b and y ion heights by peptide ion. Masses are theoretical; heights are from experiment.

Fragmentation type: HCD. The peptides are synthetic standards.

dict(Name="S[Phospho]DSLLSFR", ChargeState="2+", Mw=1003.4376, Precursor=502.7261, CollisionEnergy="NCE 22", ions={175.119: (50, "y1"), 283.033: (140, "b2"), 322.187: (120, "y2"), 370.065: (180, "b3"), 409.219: (739, "y3"), 483.149: (100, "b4"), 522.303: (999, "y4"), 596.233: (50, "b5"), 635.388: (490, "y5"), 722.420: (230, "y6")})

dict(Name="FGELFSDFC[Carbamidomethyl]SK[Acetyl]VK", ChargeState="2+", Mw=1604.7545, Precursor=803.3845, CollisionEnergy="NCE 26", ions={147.113: (80, "y1"), 205.097: (200, "b2"), 246.181: (50, "y2"), 334.140: (629, "b3"), 416.287: (40, "y3"), 447.224: (290, "b4"), 503.319: (90, "y4"), 580.276: (40, "y9^2"), 594.292: (100, "b5"), 636.818: (40, "y10^2"), 663.349: (150, "y5"), 681.324: (20, "b6"), 701.340: (20, "y11^2"), 729.850: (20, "y12^2"), 796.351: (30, "b7"), 810.418: (200, "y6"), 925.445: (270, "y7"), 943.420: (10, "b8"), 1012.477: (999, "y8"), 1103.450: (10, "b9"), 1159.545: (859, "y9"), 1272.629: (190, "y10"), 1401.672: (20, "y11"), 1458.693: (30, "y12"), 1459.656: (20, "b12")})

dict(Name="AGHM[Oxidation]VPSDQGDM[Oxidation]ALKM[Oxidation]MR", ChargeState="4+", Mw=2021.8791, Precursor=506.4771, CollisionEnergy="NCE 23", ions={175.119: (18, "y1"), 256.618: (91, "b5^2"), 266.125: (18, "b3"), 291.149: (91, "y4^2"), 305.144: (236, "b6^2"), 348.660: (182, "b7^2"), 404.856: (109, "y10^3"), 406.174: (345, "b8^2"), 413.160: (91, "b4"), 443.198: (73, "y11^3"), 456.727: (127, "y7^2"), 470.203: (200, "b9^2"), 498.714: (73, "b10^2"), 504.560: (799, "y13^3"), 512.229: (836, "b5"), 514.240: (109, "y8^2"), 542.751: (999, "y9^2"), 606.780: (599, "y10^2"), 664.294: (654, "y11^2"), 696.313: (109, "b7"), 707.810: (472, "y12^2"), 756.336: (236, "y13^2"), 811.340: (91, "b8")})

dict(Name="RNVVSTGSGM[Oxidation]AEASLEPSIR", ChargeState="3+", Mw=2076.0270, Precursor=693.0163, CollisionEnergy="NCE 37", ions={175.119: (260, "y1"), 236.648: (30, "y4^2"), 357.698: (20, "b7^2"), 370.220: (120, "b3"), 375.235: (40, "y3"), 429.725: (40, "b9^2"), 469.288: (400, "b4"), 472.288: (999, "y4"), 503.243: (90, "b10^2"), 556.320: (140, "b5"), 601.330: (310, "y5"), 657.368: (120, "b6"), 714.414: (350, "y6"), 801.446: (659, "y7"), 858.443: (639, "b9"), 872.484: (689, "y8"), 1001.526: (260, "y9"), 1005.478: (140, "b10"), 1072.563: (190, "y10"), 1076.515: (60, "b11")})

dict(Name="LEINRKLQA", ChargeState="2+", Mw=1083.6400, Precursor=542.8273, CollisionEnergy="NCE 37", ions={218.114: (150, "y2"), 243.134: (829, "b2"), 331.198: (20, "y3"), 356.218: (30, "b3"), 365.222: (30, "y6^2"), 377.732: (50, "b6^2"), 421.764: (280, "y7^2"), 434.274: (200, "b7^2"), 459.293: (60, "y4"), 486.285: (230, "y8^2"), 498.303: (80, "b8^2"), 615.394: (80, "y5"), 626.362: (100, "b5"), 729.437: (579, "y6"), 754.457: (619, "b6"), 842.521: (999, "y7"), 867.541: (290, "b7"), 971.563: (529, "y8")})

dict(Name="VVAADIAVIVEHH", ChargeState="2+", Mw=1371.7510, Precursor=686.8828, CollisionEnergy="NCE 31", ions={156.077: (879, "y1"), 199.144: (999, "b2"), 270.181: (669, "b3"), 293.136: (330, "y2"), 341.218: (130, "b4"), 422.178: (280, "y3"), 456.245: (390, "b5"), 521.247: (460, "y4"), 552.296: (90, "y10^2"), 569.329: (200, "b6"), 587.814: (240, "y11^2"), 634.331: (559, "y5"), 640.366: (160, "b7"), 733.399: (529, "y6"), 739.435: (90, "b8"), 804.436: (889, "y7"), 917.520: (270, "y8"), 1032.547: (450, "y9"), 1103.584: (390, "y10"), 1174.621: (899, "y11"), 1217.689: (70, "b12")})

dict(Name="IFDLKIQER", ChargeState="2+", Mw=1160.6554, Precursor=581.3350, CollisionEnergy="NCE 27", ions={175.119: (360, "y1"), 261.160: (310, "b2"), 304.162: (80, "y2"), 376.187: (789, "b3"), 393.745: (230, "y6^2"), 432.220: (250, "y3"), 451.259: (599, "y7^2"), 489.271: (110, "b4"), 524.793: (989, "y8^2"), 545.304: (659, "y4"), 673.399: (589, "y5"), 730.450: (80, "b6"), 786.483: (430, "y6"), 901.510: (999, "y7"), 987.551: (70, "b8"), 1048.579: (140, "y8")})

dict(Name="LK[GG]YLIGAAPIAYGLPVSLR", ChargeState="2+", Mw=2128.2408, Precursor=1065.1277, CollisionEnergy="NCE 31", ions={175.119: (40, "y1"), 288.203: (20, "y2"), 356.229: (150, "b2"), 375.235: (30, "y3"), 519.293: (330, "b3"), 571.356: (240, "y5"), 632.377: (330, "b4"), 684.440: (30, "y6"), 741.462: (110, "y7"), 745.461: (260, "b5"), 802.482: (50, "b6"), 873.519: (130, "b7"), 887.517: (10, "y17^2"), 904.525: (100, "y8"), 944.556: (230, "b8"), 975.562: (120, "y9"), 1008.586: (30, "y18^2"), 1041.609: (10, "b9"), 1088.646: (30, "y10"), 1154.693: (20, "b10"), 1185.699: (969, "y11"), 1225.730: (10, "b11"), 1256.736: (400, "y12"), 1327.773: (170, "y13"), 1384.795: (999, "y14"), 1388.794: (20, "b12"), 1497.879: (350, "y15"), 1558.899: (20, "b14"), 1610.963: (130, "y16"), 1774.026: (170, "y17")})

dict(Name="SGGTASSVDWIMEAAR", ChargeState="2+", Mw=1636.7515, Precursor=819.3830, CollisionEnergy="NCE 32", ions={145.061: (80, "b2"), 175.119: (150, "y1"), 202.082: (150, "b3"), 246.156: (60, "y2"), 303.130: (160, "b4"), 317.193: (220, "y3"), 374.167: (120, "b5"), 446.236: (160, "y4"), 461.199: (40, "b6"), 548.231: (30, "b7"), 577.276: (380, "y5"), 690.360: (330, "y6"), 762.326: (30, "b9"), 876.440: (729, "y7"), 948.406: (20, "b10"), 991.467: (939, "y8"), 1090.535: (460, "y9"), 1177.567: (709, "y10"), 1264.599: (999, "y11"), 1335.636: (410, "y12"), 1436.684: (20, "y13"), 1493.705: (10, "y14")})